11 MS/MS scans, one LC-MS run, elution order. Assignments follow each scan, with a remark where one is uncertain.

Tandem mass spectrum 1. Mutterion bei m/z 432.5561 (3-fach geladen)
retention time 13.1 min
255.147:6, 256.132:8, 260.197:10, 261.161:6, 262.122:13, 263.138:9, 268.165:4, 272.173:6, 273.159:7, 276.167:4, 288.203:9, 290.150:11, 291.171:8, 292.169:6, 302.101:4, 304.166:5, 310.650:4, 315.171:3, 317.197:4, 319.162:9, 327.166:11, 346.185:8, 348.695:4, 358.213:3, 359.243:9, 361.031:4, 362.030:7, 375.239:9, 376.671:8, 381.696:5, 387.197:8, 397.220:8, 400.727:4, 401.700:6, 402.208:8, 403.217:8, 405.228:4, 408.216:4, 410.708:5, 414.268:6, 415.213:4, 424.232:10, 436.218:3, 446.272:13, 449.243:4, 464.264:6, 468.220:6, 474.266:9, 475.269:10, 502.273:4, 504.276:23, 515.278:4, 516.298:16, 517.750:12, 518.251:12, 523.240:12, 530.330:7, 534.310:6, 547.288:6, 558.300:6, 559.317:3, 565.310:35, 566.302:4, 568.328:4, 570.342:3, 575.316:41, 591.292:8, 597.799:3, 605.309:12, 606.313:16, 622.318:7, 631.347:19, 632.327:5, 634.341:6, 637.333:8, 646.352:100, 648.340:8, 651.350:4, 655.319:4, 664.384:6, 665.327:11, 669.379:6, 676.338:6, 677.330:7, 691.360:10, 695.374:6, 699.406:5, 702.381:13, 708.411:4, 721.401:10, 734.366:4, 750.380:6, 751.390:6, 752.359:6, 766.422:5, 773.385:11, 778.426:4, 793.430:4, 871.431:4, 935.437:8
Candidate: no reliable match

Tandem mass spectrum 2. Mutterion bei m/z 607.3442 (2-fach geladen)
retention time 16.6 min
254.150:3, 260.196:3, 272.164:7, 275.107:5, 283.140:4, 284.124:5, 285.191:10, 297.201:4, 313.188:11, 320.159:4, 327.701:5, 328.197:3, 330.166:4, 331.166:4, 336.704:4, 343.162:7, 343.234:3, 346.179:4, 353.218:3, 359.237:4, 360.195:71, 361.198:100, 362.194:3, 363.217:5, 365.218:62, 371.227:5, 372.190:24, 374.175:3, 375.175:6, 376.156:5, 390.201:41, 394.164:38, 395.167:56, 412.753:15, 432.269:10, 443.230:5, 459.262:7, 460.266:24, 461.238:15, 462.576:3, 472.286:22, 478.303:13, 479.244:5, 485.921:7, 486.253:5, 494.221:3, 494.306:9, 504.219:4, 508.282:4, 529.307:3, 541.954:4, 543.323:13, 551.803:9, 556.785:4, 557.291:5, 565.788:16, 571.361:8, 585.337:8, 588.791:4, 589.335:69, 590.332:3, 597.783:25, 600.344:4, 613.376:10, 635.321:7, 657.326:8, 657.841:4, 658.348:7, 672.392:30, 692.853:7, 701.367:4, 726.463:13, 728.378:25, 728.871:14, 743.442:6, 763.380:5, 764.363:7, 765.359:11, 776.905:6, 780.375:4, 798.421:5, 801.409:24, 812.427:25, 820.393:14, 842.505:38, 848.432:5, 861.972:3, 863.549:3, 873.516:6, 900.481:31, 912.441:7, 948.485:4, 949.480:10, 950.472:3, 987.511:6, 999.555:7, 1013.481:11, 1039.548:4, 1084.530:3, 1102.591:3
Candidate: no reliable match

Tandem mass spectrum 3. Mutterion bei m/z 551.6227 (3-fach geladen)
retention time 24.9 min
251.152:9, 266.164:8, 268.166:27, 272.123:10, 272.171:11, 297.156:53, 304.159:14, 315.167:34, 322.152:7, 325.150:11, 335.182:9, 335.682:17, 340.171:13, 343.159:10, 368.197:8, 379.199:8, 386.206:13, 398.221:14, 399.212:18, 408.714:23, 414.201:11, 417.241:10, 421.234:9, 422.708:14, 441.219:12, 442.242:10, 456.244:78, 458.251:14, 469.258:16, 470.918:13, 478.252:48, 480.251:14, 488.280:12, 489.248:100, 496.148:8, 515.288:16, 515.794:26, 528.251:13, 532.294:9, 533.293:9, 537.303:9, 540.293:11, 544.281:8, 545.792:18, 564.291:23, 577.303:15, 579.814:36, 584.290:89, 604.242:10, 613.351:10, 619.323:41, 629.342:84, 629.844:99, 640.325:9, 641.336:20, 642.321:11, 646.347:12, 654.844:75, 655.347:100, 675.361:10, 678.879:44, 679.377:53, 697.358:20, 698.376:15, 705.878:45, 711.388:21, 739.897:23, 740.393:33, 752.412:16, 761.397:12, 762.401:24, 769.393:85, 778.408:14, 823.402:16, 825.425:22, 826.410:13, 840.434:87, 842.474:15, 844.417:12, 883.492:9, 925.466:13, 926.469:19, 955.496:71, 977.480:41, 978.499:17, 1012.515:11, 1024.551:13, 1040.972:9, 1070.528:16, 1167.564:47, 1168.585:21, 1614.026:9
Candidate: EIPGLMELKADPDPK (prob. 0.45); or another sequence or form (prob. 0.55)
Explained peaks:
- 379.199: b(4)-H2O
- 442.242: y(8)++
- 456.244: y(4)
- 470.918: y(13)+++
- 533.293: b(10)-NH3++
- 641.336: b(6)
- 642.321: y(6)
- 697.358: y(13)-NH3++
- 705.878: y(13)++
- 762.401: y(14)++
- 883.492: y(8)
- 1012.515: y(9)

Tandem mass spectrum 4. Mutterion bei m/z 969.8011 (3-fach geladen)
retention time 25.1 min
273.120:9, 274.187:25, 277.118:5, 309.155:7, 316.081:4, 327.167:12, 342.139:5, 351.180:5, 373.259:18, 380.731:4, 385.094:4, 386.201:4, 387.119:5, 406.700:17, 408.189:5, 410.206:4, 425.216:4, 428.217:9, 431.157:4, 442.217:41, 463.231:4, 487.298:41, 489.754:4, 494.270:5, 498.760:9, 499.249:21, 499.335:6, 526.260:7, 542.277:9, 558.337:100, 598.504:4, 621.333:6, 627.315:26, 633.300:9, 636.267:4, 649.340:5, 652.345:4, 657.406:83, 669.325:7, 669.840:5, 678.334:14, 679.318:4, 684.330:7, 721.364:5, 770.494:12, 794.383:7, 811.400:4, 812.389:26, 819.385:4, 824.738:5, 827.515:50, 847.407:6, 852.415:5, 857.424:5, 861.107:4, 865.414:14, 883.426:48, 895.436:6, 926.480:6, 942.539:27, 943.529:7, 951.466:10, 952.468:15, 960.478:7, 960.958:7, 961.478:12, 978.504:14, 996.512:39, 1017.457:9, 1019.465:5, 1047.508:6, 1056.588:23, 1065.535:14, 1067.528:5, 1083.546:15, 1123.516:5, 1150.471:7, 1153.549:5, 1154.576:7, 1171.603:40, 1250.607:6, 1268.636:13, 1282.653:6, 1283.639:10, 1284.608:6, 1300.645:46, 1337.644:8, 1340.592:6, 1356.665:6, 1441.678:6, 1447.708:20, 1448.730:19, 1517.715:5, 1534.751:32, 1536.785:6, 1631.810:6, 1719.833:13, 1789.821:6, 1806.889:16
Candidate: unidentified

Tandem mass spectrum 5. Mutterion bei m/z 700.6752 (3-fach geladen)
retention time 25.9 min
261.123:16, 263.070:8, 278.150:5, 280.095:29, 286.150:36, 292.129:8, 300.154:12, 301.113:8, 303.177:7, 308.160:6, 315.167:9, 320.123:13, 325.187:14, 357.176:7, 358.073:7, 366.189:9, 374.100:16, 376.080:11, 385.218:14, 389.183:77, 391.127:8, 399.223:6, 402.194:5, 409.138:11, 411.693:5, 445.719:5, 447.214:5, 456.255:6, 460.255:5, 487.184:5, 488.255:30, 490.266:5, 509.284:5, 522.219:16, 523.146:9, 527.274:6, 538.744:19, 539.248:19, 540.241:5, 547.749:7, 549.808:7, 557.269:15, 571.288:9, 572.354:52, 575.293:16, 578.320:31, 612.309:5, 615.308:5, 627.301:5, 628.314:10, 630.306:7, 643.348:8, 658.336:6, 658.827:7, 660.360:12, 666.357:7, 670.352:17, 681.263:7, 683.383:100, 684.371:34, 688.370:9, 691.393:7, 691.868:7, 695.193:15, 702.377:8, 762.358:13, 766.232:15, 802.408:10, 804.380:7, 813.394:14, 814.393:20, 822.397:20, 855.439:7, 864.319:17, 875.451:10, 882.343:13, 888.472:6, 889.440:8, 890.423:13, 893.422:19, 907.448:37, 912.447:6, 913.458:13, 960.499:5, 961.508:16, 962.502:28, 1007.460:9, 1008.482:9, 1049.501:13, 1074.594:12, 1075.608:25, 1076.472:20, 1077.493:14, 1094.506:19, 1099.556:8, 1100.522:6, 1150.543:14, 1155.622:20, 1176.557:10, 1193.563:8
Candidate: not identified

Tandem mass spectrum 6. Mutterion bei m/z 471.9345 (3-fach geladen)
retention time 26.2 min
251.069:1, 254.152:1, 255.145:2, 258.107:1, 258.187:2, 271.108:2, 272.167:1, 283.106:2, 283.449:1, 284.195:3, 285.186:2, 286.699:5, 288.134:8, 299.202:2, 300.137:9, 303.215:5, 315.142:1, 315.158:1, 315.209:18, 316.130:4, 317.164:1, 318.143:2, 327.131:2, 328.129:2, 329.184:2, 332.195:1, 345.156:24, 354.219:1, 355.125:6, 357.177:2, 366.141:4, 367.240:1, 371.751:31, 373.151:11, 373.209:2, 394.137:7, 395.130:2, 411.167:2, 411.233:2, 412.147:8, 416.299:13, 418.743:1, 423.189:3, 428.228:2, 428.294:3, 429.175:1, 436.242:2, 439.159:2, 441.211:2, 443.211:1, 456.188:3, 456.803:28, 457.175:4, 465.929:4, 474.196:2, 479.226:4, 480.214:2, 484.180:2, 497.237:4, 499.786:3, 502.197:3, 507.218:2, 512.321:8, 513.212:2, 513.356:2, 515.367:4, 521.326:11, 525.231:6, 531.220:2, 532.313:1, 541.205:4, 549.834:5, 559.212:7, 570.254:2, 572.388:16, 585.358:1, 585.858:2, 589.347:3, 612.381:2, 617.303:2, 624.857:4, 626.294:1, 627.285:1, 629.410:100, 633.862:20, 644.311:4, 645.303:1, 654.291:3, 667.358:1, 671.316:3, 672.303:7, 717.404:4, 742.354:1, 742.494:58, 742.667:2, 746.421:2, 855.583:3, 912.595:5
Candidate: unidentified

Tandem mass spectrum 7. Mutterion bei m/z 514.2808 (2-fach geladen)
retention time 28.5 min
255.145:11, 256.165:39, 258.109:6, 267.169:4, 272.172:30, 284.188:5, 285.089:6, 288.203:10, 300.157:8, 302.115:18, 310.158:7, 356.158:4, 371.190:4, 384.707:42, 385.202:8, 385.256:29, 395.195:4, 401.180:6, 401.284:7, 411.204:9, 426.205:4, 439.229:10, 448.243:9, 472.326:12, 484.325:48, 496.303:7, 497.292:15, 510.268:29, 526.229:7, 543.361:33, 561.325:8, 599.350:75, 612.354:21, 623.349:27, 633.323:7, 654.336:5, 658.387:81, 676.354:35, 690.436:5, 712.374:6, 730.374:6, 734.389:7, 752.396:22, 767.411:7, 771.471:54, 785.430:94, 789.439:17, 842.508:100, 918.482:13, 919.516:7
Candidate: EIWDVLPR (prob. 0.95)
Explained peaks:
- 255.145: y(2)-NH3
- 272.172: y(2)
- 384.707: y(6)-NH3++
- 385.256: y(3)
- 401.180: int WDV
- 411.204: b(3)-H2O
- 484.325: y(4)
- 526.229: b(4)-H2O
- 599.350: y(5)
- 785.430: y(6)

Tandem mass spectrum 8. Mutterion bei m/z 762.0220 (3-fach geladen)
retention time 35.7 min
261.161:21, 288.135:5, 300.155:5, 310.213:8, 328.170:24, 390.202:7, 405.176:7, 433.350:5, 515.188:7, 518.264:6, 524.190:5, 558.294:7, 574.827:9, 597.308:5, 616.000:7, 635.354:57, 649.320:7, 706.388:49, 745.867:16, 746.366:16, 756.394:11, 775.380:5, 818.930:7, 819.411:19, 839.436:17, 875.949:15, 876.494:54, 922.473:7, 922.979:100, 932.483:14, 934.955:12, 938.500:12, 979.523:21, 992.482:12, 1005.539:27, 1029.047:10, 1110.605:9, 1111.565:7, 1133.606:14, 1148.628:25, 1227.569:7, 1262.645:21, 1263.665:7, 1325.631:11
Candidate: DANGDEC[Carbamidomethyl]TTTAPLVELMGVYK (prob. 0.85); or another sequence or form (prob. 0.15)
Explained peaks:
- 574.827: y(10)++
- 597.308: y(5)
- 839.436: y(7)
- 938.500: y(8)
- 992.482: y(18)++
- 1148.628: y(10)

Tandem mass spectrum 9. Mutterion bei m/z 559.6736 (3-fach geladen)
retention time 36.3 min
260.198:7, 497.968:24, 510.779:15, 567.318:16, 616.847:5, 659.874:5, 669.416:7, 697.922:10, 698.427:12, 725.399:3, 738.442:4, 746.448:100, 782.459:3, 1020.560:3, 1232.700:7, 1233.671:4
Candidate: GKPGPLREELQLVLK (prob. 0.90)
Explained peaks:
- 260.198: y(2)
- 497.968: y(13)+++
- 659.874: b(12)++
- 669.416: y(11)++
- 697.922: y(12)++
- 698.427: y(12)++ M+1
- 746.448: y(13)++

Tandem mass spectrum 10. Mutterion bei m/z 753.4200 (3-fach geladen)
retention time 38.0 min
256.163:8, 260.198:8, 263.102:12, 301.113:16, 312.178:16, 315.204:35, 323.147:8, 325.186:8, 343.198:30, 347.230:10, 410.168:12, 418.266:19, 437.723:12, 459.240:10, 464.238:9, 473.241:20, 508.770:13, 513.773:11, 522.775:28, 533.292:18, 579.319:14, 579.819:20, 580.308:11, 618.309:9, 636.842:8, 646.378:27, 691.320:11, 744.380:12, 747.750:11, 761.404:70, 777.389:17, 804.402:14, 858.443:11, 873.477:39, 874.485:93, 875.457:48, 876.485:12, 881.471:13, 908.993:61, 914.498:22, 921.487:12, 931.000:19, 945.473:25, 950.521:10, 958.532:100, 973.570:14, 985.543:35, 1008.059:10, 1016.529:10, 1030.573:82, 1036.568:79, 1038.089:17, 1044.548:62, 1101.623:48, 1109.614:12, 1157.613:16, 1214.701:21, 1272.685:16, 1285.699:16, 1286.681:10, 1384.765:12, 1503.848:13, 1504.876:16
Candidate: none found
Some peaks fit a peptide that may have been co-isolated: DGQVVIRPIMYIALTYDHR (3+), giving b(3) 301.113, y(2) 312.178, y(5) 691.320, y(6) 804.402, b(10) 1109.614, b(11) 1272.685

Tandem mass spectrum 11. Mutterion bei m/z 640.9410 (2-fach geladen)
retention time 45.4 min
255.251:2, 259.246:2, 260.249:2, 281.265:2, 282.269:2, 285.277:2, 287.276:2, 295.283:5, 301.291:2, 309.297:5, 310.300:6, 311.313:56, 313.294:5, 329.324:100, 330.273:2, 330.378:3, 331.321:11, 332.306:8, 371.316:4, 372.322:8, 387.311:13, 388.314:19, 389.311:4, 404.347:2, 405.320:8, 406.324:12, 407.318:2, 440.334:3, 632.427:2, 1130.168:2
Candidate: no confident match

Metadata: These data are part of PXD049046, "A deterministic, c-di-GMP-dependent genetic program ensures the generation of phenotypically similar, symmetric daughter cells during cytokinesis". The origin of the sample is Myxococcus xanthus. The study asks how the diguanylate cyclase DmxA is recruited to the cell division site in Myxococcus xanthus and how its cytokinesis-timed c-di-GMP burst yields phenotypically similar daughter cells. Proximity labelling with miniTurbo-tagged baits (DmxA, FtsK) versus an sfGFP-miniTurbo control was used in cephalexin-treated cells to find divisome partners. Sample details: material: cells; treatment: biotin 100 µM and cephalexin 35 µg/ml; time: 4 h; medium: 1% CTT liquid medium; extract: streptavidin enrichment of biotinylated proteins, on-bead tryptic digest. Proteins were proteolysed with trypsin. Acquisition: HCD on Orbitrap Exploris 480.